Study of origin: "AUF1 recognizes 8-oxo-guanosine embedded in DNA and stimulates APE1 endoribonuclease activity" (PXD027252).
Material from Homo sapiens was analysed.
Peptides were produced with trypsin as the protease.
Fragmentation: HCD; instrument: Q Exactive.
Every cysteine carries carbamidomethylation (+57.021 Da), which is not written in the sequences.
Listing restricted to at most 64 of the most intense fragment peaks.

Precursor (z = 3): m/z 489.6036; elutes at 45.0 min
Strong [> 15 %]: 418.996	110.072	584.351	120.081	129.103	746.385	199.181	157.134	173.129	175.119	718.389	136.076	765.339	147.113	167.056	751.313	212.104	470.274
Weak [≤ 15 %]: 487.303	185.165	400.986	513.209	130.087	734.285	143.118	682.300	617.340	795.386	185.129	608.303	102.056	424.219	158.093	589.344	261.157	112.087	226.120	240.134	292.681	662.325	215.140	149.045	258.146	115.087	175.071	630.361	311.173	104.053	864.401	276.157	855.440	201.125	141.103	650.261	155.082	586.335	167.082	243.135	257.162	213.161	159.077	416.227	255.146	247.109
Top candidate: RLEAFEHPNVVR
Confidence: 99%
Lower-ranked matches: none close
Calculated monoisotopic mass: 1465.7790 Da | Precursor error: +6.8 ppm | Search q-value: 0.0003 | From protein: Cyclin-dependent kinase 4 (CDK4, P11802) | Species: Homo sapiens
Identified fragments:
* 102.06 = imm(E)
* 110.07 = imm(H)
* 112.09 = imm(R-NH3)
* 120.08 = imm(F)
* 158.09 = y1-NH3
* 175.12 = y1
* 257.16 = y2-NH3
* 292.68 = y5^2
* 311.17 = PNV internal
* 470.27 = b4
* 487.30 = y4
* 584.35 = y5
* 589.34 = a5
* 617.34 = b5
* 718.39 = a6
* 746.39 = b6